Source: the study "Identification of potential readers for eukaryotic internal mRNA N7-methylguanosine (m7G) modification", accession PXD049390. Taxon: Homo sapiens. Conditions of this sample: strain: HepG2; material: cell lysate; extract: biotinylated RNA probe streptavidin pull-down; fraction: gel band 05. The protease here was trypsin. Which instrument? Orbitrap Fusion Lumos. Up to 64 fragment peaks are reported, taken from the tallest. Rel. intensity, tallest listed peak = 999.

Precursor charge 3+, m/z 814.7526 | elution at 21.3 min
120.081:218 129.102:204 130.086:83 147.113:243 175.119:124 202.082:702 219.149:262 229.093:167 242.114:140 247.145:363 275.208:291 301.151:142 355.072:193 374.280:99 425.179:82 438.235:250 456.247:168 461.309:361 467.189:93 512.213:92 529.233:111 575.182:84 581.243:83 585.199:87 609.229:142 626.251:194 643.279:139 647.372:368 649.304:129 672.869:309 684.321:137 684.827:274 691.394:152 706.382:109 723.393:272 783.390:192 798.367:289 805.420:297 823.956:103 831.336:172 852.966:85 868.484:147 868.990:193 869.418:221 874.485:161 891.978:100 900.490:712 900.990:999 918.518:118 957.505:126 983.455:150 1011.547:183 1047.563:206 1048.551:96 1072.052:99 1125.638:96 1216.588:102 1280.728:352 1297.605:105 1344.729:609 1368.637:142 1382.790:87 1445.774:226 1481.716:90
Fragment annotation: y1 at 175.12; y6 at 691.39; y8 at 918.52; y9 at 1047.56; y12 at 1344.73; y12^2+ at 672.87; y13 at 1445.77; y13^2+ at 723.39; y17^2+ at 900.49; y18^2+ at 957.51; b2 at 202.08; b3 at 301.15; b5 at 529.23; b6 at 643.28; y12-CH4SO at 1280.73; y17-CH4SO^2+ at 868.48; y17-NH3^2+ at 891.98; b5-NH3 at 512.21; b6-NH3 at 626.25; internal PGS at 242.11; internal VELN at 456.25; y17-CH4SO^2+ iso1 at 868.99; y17^2+ iso1 at 900.99
Putative peptide: SNVNNNPGSITPTVELNGLAM[Oxidation]KR - 0.99
Modified residues: oxidation on M21
Formula: C101H172N32O36S
Monoisotopic mass: 2441.2333 Da
Explained intensity: 48%
Observed mass: 2441.236 Da